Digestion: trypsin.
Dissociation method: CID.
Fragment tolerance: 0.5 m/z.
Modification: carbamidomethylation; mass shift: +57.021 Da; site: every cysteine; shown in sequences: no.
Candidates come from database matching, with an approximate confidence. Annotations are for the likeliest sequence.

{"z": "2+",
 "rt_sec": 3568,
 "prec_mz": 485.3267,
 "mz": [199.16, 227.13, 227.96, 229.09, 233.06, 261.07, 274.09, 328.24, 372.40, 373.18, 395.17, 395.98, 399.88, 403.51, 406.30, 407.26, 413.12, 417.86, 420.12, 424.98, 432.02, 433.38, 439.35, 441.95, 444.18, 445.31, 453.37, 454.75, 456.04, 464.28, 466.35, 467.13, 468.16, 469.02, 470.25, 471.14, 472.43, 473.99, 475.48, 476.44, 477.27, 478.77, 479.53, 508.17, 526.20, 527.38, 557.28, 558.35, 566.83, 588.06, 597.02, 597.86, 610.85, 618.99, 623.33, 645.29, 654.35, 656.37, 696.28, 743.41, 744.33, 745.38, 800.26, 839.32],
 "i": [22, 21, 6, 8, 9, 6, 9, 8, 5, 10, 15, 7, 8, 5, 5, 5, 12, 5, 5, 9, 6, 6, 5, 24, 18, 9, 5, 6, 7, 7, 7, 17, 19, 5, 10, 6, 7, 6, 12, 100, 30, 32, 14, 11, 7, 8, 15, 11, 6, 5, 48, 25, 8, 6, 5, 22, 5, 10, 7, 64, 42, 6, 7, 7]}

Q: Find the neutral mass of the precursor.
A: 968.639 Da. Working: subtract the proton mass 1.00728 from the m/z, then multiply by 2.

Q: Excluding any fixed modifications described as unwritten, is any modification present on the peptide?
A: No modifications to list.

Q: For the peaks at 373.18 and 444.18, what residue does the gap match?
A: The observed gap, 71.00, agrees with the residue mass of alanine (A), 71.04.

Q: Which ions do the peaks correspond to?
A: y2+ +VR = 274.09, y3+ +V = 373.18, y4+ +A = 444.18, y5+ +L = 557.28, y6+ +V = 656.37, y7+ +S = 743.41, b2+ +LL = 227.13, b4+ +SV = 413.12, b5+ +L = 526.20, b4-H2O+ = 395.17, a2+ = 199.16, parent-H2O++ = 476.44

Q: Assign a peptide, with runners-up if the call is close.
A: LLSVLAVVR
P(correct): 0.99
Could also be: none close

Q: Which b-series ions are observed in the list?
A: b2, b4 and b5.